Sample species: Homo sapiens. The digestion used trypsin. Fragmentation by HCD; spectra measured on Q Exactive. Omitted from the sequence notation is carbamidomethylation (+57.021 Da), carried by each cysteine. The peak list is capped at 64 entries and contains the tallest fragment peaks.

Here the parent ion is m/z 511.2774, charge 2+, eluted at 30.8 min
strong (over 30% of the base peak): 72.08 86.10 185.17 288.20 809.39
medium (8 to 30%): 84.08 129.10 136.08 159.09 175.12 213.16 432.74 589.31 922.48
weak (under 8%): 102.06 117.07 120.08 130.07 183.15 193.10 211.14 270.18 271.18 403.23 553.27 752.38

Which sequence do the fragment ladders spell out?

The 2+ precursor at m/z 511.2774 corresponds to a neutral mass of 1020.540 Da.

y ladder as read from the C-terminus, with water plus a proton (19.018) as the base:
y1 175.12: +156.10 = R
y2 288.20: +113.08 = L/I
y3 403.23: +115.03 = D
y4 589.31: +186.08 = W
y6 809.39: +220.08 = a gap (could be G + Y, in either order)
y7 922.48: +113.09 = L/I
Subtracting the last y ion from MH+: 99.07 = V

Take a proton (1.007) as the start and read the b series from the N-terminus:
b2 213.16: +212.15 = a gap (could be L/I + V, in either order)
b3 270.18: +57.02 = G

The complement of y 589.31 lies 163.06 from b 270.18: Y

The matching peptide is VLGYWDIR; 1020.539 Da is its calculated mass. Caveat: nothing in these steps tells L from I.

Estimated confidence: very strong, 99%
Assignments:
y1	175.12
y2	288.20
y3	403.23
y4	589.31
y6	809.39
y7	922.48
b2	213.16
b3	270.18
y2-NH3	271.18
a2	185.17
V immonium	72.08
L/I immonium	86.10
Y immonium	136.08
W immonium	159.09